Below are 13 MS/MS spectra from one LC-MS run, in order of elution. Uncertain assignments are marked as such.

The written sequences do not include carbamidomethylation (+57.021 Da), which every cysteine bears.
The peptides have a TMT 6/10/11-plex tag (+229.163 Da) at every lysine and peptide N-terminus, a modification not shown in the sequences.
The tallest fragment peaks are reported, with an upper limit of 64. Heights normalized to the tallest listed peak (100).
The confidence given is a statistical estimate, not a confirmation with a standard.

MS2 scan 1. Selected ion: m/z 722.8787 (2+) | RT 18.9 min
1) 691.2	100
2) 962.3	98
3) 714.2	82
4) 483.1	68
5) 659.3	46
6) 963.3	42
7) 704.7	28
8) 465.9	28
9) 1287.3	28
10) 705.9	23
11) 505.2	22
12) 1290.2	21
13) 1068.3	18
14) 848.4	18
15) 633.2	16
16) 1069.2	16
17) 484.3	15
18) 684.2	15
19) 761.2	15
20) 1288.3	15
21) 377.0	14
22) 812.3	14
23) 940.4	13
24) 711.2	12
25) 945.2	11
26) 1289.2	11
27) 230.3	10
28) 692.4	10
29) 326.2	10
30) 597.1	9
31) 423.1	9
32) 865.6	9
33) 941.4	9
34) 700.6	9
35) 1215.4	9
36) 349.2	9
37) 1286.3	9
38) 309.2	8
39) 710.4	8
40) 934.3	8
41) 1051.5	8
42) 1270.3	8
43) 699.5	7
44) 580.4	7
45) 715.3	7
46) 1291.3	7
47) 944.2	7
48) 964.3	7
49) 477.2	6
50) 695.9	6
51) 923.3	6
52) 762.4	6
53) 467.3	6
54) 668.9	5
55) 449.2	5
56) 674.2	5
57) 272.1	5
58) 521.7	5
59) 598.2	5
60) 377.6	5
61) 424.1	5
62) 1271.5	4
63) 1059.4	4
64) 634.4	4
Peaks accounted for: 483.1 [y4], 597.1 [y5 +N], 684.2 [y6 +S], 812.3 [y7 +Q], 940.4 [y8 +Q], 1068.3 [y9 +Q], 377.0 [b1 +F], 505.2 [b2 +Q], 633.2 [b3 +Q], 761.2 [b4 +Q], 848.4 [b5 +S], 962.3 [b6 +N], 1059.4 [b7 +P], 272.1 [y2-17], 923.3 [y8-17], 945.2 [b6-17], 349.2 [a1], 477.2 [a2], 934.3 [a6], 598.2 [y5 isotope], 634.4 [b3 isotope], 941.4 [y8 isotope], 963.3 [b6 isotope], 1069.2 [y9 isotope]
Peptide call: FQQQSNPPNR
Estimated confidence: 0.99
Mods: only the fixed ones; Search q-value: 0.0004; Protein's organism: Mus musculus

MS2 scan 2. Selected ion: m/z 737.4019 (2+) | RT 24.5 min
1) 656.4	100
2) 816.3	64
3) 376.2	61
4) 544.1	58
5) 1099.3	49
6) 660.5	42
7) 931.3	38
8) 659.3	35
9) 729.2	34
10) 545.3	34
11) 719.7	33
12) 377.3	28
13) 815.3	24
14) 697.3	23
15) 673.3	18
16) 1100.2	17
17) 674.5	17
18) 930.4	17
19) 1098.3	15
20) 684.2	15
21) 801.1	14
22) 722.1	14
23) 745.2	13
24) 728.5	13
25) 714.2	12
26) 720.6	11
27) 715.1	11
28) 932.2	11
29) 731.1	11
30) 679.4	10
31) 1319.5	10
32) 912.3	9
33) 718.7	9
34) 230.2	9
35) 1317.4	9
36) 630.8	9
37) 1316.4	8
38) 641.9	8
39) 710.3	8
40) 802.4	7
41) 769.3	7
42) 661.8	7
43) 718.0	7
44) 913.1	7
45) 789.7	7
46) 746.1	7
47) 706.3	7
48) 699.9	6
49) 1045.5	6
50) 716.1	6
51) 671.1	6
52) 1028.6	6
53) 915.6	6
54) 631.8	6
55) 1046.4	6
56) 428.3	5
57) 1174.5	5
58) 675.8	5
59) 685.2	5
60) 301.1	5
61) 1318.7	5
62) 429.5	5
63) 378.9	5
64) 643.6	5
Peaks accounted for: 376.2 [y1 +K], 659.3 [y4 +PAD], 930.4 [y7 +EAA], 1045.5 [y8 +D], 301.1 [b1 +A], 544.1 [b3 +QD], 673.3 [b4 +E], 815.3 [b6 +AA], 912.3 [b7 +P], 1098.3 [b9 +AD], 1028.6 [y8-17], 728.5 [prec-18^2+], 729.2 [prec-17^2+], 913.1 [b7 isotope]
Peptide call: AQDEAAPADK
Estimated confidence: 0.99
Mods: only the fixed ones; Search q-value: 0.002; Protein's organism: Mus musculus

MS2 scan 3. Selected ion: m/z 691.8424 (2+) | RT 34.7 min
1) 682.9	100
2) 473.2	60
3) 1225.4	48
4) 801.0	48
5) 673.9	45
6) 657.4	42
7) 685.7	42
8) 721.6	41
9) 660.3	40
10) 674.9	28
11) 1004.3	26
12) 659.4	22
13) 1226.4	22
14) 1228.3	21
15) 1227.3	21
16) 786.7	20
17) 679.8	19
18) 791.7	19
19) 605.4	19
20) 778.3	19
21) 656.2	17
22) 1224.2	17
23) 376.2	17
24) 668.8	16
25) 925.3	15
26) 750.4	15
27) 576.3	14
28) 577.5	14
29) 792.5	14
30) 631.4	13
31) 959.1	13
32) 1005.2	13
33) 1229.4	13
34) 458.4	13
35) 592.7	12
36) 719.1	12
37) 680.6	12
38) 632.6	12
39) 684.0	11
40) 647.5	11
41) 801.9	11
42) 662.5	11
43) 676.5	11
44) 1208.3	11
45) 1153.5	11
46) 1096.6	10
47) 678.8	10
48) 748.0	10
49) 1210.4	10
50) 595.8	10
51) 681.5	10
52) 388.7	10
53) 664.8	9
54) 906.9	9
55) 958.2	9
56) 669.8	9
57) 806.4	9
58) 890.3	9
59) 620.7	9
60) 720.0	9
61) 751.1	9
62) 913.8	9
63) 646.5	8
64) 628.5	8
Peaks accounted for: 721.6 [y8], 778.3 [y9 +G], 925.3 [y10 +F], 1096.6 [y12 +GN], 458.4 [b3 +GGN], 605.4 [b4 +F], 662.5 [b5 +G], 890.3 [b9], 1004.3 [b10 +N], 682.9 [prec-18^2+], 1005.2 [b10 isotope]
Peptide call: GGNFGGGGGNFGR
Estimated confidence: 0.99
Mods: only the fixed ones; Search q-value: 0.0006

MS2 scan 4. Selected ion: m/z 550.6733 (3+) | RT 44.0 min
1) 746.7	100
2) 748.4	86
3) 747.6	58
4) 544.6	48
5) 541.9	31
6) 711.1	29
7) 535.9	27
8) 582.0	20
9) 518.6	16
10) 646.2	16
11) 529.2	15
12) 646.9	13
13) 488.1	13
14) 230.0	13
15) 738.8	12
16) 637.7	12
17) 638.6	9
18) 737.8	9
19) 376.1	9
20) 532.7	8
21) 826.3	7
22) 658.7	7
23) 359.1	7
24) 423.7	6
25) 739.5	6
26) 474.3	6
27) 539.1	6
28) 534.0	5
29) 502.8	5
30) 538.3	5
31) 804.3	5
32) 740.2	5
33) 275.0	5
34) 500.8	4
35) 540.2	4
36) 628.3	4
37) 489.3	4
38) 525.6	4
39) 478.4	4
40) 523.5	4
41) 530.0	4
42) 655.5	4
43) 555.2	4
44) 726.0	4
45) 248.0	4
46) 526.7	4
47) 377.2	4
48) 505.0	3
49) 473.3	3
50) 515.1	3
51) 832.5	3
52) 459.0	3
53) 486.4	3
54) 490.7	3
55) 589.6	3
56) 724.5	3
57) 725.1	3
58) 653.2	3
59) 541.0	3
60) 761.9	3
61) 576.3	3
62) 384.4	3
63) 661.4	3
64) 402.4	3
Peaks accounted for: 376.1 [y1 +K], 474.3 [y4^2+ +TLK], 582.0 [y7^2+ +GTG], 488.1 [b2 +EE], 804.3 [b6], 646.2 [b4 or y8^2+], 544.6 [prec-18^3+]
Peptide call: EEGTGTLKK
Estimated confidence: 0.99
Mods: only the fixed ones; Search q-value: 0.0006

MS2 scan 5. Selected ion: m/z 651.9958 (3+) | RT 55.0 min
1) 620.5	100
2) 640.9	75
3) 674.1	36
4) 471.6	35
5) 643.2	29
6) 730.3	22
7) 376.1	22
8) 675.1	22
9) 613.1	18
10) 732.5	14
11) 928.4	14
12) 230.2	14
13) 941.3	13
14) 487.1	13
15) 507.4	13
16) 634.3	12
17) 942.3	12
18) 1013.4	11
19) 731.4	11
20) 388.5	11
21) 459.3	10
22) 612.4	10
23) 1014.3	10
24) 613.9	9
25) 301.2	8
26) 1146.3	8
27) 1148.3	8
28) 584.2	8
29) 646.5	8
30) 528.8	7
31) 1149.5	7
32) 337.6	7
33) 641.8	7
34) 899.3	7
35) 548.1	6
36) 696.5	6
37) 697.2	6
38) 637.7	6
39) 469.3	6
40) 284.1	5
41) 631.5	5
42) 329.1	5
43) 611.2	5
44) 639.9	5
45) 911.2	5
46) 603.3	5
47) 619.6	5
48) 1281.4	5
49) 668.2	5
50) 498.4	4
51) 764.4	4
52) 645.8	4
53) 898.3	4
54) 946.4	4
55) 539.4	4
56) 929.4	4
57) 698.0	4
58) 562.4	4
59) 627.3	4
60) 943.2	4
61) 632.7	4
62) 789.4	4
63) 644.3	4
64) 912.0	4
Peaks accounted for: 674.1 [y6], 337.6 [y6^2+], 941.3 [y9 +PGL], 471.6 [y9^2+], 528.8 [y10^2+ +D], 613.1 [y12^2+ +PA], 301.2 [b1 +A], 643.2 [b5], 730.3 [b6 +S], 898.3 [b8 +PA], 1013.4 [b9 +D], 507.4 [b9^2+], 584.2 [b11^2+ +PG], 640.9 [b12^2+ +L], 644.3 [b5 isotope], 731.4 [b6 isotope]
Peptide call: ASPSASPADPGLPEGSER
Estimated confidence: 0.90
Mods: only the fixed ones; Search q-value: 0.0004; Protein's organism: Mus musculus

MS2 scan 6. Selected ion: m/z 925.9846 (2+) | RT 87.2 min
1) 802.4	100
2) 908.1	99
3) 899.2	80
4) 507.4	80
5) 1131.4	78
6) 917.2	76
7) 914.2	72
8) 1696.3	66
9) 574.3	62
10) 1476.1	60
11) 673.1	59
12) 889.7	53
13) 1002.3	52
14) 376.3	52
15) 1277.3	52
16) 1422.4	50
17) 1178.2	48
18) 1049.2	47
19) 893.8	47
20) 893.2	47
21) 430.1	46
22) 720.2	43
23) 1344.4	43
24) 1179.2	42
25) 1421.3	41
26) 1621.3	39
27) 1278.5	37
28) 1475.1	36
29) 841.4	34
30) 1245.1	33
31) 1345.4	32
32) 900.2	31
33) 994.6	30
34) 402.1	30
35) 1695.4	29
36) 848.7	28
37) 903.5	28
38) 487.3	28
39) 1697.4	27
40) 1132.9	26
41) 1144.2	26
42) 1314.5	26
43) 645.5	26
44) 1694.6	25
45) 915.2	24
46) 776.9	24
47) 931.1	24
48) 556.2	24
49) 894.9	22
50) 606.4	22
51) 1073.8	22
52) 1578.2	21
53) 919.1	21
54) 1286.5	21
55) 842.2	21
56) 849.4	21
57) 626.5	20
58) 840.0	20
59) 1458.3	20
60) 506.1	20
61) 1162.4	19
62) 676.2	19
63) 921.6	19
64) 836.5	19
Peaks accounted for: 376.3 [y1 +K], 507.4 [y2 +M], 606.4 [y3 +V], 720.2 [y4 +N], 849.4 [y5 +E], 1049.2 [y7 +EA], 1178.2 [y8 +E], 1277.3 [y9 +V], 1421.3 [y11 +GS], 430.1 [b2 +AE], 487.3 [b3 +G], 574.3 [b4 +S], 673.1 [b5 +V], 802.4 [b6 +E], 931.1 [b7 +E], 1002.3 [b8 +A], 1131.4 [b9 +E], 1344.4 [b11 +NV], 556.2 [b4-18], 1458.3 [b12-17], 402.1 [a2], 917.2 [prec-18^2+], 1179.2 [y8 isotope], 1345.4 [b11 isotope]
Peptide call: AEGSVEEAENVMK
Estimated confidence: 0.99
Mods: only the fixed ones; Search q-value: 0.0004; Protein's organism: Mus musculus

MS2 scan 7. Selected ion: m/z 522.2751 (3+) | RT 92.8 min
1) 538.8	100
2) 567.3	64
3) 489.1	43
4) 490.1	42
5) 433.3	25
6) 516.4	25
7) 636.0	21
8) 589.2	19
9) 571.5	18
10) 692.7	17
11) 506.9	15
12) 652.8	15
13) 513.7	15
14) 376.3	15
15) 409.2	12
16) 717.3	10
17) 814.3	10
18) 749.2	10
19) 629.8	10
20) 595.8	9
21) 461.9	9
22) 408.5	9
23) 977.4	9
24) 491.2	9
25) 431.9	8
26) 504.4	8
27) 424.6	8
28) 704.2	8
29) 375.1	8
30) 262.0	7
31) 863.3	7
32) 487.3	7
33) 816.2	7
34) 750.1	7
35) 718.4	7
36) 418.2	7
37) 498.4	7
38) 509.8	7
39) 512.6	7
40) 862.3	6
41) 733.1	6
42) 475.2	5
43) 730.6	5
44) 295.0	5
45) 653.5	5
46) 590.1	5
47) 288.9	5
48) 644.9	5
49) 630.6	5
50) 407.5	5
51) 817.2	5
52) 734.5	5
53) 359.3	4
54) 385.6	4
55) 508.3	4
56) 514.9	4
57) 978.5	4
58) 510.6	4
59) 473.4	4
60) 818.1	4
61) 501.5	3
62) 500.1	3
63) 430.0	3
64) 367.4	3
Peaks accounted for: 475.2 [y5], 749.2 [y7 +CN], 375.1 [y7^2+], 424.6 [y8^2+ +V], 418.2 [b2 +TS], 717.3 [b4 +WL], 489.1 [b6^2+ +VC], 629.8 [b9-18^2+], 589.2 [y6 or b8^2+], 516.4 [prec-18^3+]
Peptide call: TSWLVCNSVGGR
Estimated confidence: 0.90
Mods: only the fixed ones; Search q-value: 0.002

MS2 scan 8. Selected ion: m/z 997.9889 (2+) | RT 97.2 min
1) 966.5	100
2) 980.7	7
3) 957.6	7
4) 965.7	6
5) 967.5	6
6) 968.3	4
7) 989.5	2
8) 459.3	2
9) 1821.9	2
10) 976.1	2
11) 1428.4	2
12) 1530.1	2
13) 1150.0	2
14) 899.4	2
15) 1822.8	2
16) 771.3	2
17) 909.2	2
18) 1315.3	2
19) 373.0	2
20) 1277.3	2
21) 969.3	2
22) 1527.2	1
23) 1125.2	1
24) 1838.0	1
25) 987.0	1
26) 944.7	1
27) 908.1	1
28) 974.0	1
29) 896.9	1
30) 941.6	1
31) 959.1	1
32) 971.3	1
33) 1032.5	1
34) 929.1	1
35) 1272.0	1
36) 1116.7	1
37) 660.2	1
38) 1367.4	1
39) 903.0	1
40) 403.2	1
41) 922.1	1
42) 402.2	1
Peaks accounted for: 459.3 [b3 +TAG]
Peptide call: TAGPQSQVLCGVM(+15.99)MDR
Estimated confidence: 0.50
Competing matches: TAGPQSQVLCGVMM(+15.99)DR (0.40)
The peaks do not settle the modification site.
Protein's organism: Mus musculus

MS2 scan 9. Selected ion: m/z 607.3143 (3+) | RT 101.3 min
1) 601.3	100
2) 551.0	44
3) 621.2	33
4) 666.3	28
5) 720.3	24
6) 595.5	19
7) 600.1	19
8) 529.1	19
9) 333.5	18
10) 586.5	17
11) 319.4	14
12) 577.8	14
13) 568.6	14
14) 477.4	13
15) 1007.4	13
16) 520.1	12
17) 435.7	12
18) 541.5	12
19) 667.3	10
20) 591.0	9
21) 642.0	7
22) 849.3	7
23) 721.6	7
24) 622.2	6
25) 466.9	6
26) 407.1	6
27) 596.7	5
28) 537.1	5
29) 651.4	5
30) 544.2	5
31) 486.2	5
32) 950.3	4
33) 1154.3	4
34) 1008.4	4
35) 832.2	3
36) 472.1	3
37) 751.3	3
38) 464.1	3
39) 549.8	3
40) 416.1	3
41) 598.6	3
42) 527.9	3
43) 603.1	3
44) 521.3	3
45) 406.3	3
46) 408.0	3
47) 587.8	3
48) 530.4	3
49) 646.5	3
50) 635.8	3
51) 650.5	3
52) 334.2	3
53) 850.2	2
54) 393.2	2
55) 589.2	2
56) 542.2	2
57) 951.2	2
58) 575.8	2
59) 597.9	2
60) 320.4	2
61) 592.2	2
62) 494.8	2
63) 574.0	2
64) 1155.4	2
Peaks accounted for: 520.1 [y5], 621.2 [y6 +T], 720.3 [y7 +V], 849.3 [y8 +E], 950.3 [y9 +T], 1007.4 [y10 +G], 577.8 [y11^2+ +F], 646.5 [y12^2+ +H], 529.1 [b2 +WI], 666.3 [b3 +H], 333.5 [b3^2+], 407.1 [b4^2+ +F], 435.7 [b5^2+ +G], 486.2 [b6^2+ +T], 551.0 [b7^2+ +E], 600.1 [b8^2+ +V], 751.3 [b11^2+ +TNS], 568.6 [y11-18^2+], 477.4 [b6-18^2+], 601.3 [prec-18^3+], 521.3 [y5 isotope], 622.2 [y6 isotope], 667.3 [b3 isotope], 850.2 [y8 isotope], 951.2 [y9 isotope], 1008.4 [y10 isotope]
Peptide call: WIHFGTEVTNSSGR
Estimated confidence: 0.99
Mods: only the fixed ones; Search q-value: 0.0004

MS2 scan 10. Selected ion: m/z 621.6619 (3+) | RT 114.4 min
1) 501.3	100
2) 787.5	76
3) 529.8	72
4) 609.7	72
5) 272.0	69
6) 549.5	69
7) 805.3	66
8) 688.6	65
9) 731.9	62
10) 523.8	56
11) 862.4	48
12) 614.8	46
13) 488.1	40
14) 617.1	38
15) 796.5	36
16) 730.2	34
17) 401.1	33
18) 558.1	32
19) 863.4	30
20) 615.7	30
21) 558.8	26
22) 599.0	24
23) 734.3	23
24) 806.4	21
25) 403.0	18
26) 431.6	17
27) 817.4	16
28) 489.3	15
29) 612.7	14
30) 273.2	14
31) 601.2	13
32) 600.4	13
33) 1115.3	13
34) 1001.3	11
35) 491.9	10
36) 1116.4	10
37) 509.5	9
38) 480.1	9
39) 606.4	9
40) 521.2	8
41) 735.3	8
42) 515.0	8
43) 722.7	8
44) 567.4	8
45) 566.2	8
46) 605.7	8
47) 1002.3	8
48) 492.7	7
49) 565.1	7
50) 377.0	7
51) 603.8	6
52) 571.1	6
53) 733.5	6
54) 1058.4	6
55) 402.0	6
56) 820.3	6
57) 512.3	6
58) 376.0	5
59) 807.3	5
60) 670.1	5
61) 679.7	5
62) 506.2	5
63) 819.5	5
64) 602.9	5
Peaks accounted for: 272.0 [y2 +PR], 401.1 [y3 +E], 488.1 [y4 +S], 617.1 [y5 +E], 730.2 [y6 +I], 817.4 [y7 +S], 1001.3 [y9 +PS], 501.3 [y9^2+], 1058.4 [y10 +G], 529.8 [y10^2+], 565.1 [y11^2+ +A], 506.2 [b2 +LY], 734.3 [b4 +DL], 805.3 [b5 +A], 862.4 [b6 +G], 431.6 [b6^2+], 480.1 [b7^2+ +P], 523.8 [b8^2+ +S], 567.4 [b9^2+ +S], 688.6 [b11^2+ +IE], 731.9 [b12^2+ +S], 796.5 [b13^2+ +E], 612.7 [y12-18^2+], 722.7 [b12-18^2+], 787.5 [b13-18^2+], 521.2 [y10-17^2+ or y10-18^2+], 402.0 [y3 isotope], 489.3 [y4 isotope], 735.3 [b4 isotope], 806.4 [b5 isotope], 863.4 [b6 isotope], 1002.3 [y9 isotope]
Peptide call: LYDLAGPSSIESEPR
Estimated confidence: 0.99
Mods: only the fixed ones; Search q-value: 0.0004; Protein's organism: Mus musculus

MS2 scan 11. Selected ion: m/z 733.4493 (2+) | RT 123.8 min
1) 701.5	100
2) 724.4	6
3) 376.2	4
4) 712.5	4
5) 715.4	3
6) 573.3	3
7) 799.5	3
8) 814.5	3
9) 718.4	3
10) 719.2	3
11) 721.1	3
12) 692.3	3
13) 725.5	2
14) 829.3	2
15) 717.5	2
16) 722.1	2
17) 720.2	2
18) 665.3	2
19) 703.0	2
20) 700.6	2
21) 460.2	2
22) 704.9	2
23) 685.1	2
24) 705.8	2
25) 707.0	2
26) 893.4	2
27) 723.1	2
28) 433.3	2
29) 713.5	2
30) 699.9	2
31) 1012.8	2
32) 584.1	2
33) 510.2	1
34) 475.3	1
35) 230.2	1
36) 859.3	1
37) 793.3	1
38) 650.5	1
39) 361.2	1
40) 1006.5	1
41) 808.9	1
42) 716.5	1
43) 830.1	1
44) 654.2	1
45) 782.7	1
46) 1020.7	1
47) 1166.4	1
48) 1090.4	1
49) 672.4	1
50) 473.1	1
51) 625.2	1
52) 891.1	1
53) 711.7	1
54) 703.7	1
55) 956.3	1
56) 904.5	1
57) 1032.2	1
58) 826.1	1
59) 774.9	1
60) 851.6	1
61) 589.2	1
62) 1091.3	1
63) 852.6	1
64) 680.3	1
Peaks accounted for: 376.2 [y1 +K], 573.3 [b3 +MVI], 717.5 [y4-18], 718.4 [y4-17], 724.4 [prec-18^2+]
Peptide call: MVIGTM(+15.99)LVK
Estimated confidence: 0.90
Mods: oxidation on M6; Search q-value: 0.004

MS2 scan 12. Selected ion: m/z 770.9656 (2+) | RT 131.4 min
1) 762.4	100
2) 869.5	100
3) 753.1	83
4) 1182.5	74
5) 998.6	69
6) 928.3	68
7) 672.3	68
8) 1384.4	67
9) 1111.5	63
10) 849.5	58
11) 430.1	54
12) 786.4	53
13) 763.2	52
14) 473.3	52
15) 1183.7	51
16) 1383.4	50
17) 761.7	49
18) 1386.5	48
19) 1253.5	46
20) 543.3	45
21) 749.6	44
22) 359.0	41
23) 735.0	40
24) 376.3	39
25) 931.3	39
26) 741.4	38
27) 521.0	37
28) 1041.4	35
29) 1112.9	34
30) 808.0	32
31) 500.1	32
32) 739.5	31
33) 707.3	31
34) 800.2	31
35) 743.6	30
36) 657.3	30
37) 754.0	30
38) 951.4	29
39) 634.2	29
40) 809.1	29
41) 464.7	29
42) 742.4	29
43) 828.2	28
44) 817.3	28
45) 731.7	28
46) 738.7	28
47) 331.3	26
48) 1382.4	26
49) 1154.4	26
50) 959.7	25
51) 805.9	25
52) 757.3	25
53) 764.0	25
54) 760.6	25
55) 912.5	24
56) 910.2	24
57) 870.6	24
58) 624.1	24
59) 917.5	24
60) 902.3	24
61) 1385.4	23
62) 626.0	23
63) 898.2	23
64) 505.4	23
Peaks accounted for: 741.4 [y6], 869.5 [y7 +Q], 998.6 [y8 +E], 1111.5 [y9 +L], 1182.5 [y10 +A], 359.0 [b1 +E], 430.1 [b2 +A], 543.3 [b3 +L], 672.3 [b4 +E], 800.2 [b5 +Q], 928.3 [b6 +Q], 1041.4 [b7 +I], 1154.4 [b8 +L], 1253.5 [b9 +V], 500.1 [y4 or y8^2+], 761.7 [prec-18^2+], 870.6 [y7 isotope], 1183.7 [y10 isotope]
Peptide call: EALEQQILVLR
Estimated confidence: 0.99
Mods: only the fixed ones; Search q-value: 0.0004; Protein's organism: Mus musculus

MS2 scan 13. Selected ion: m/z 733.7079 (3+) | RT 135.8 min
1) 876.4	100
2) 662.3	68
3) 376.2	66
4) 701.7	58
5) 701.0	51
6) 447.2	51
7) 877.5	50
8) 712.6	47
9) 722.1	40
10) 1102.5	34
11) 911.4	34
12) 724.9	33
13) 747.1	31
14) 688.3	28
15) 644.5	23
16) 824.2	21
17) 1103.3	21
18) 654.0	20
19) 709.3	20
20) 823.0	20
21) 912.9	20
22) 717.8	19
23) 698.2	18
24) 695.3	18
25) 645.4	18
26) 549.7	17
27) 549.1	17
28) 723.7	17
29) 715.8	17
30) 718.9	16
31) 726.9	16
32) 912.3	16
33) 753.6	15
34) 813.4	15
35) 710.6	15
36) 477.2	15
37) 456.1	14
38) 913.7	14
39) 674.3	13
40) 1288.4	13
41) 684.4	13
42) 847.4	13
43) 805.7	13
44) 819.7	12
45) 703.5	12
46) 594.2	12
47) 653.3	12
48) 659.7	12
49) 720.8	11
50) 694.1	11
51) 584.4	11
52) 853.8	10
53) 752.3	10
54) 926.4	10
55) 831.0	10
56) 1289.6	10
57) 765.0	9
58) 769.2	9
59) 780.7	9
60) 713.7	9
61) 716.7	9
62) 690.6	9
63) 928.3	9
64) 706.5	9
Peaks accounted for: 376.2 [y1 +K], 447.2 [y2 +A], 594.2 [y3 +M(+15.99)], 709.3 [y4 +D], 824.2 [y5 +D], 911.4 [y6 +S], 456.1 [y6^2+], 549.7 [y7^2+ +W], 662.3 [y9^2+ +PE], 726.9 [y10^2+ +E], 584.4 [b3 +LQL], 876.4 [b5 +YE], 1102.5 [b7 +PE], 688.3 [b9^2+ +WS], 912.9 [b13^2+], 877.5 [b5 isotope], 912.3 [y6 isotope], 1103.3 [b7 isotope]
Peptide call: LQLYEPEWSDDM(+15.99)AK
Estimated confidence: 0.99
Mods: oxidation on M12; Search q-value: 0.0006

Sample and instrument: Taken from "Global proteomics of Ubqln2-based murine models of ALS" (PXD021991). Species listed for the study: Homo sapiens and Mus musculus. The proteins were cleaved with trypsin. Fragmentation = CID. MS2 resolution: low (0.5 m/z tolerance).